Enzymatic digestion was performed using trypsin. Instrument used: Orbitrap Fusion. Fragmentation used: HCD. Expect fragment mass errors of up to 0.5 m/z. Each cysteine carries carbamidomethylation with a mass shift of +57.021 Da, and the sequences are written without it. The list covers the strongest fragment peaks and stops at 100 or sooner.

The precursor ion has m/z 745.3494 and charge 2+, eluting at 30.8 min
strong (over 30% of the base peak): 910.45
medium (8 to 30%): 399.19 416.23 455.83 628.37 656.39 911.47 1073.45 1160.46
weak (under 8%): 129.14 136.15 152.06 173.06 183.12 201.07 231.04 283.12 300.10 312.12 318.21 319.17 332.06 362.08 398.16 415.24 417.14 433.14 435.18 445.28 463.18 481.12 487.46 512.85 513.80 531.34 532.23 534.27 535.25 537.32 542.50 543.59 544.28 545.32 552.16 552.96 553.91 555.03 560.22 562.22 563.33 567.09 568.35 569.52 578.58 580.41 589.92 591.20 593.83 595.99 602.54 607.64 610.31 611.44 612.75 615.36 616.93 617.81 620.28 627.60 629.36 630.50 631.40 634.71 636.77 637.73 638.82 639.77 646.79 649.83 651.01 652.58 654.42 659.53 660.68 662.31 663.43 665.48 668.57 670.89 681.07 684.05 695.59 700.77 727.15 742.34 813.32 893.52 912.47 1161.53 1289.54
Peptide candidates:
1. VTESYPANPN[Deamidated]GSPR [0.99]
Theoretical neutral mass: 1488.6845 Da
Intensity explained: 52%
Order not shown by the fragments: V1-T2, G11-R14
Interpreted peaks: {"136.15": "imm(Y)", "173.06": "a2", "183.12": "b2-H2O", "201.07": "b2", "312.12": "b3-H2O", "399.19": "b4-H2O or y4-NH3", "416.23": "y4", "455.83": "y9^2", "531.34": "y5", "532.23": "y5 13C", "562.22": "b5-H2O", "563.33": "b5-H2O 13C", "610.31": "y6-H2O", "628.37": "y6", "629.36": "y6 13C", "742.34": "y7", "813.32": "y8", "910.45": "y9", "911.47": "y9 13C", "1073.45": "y10", "1160.46": "y11", "1161.53": "y11 13C", "1289.54": "y12"}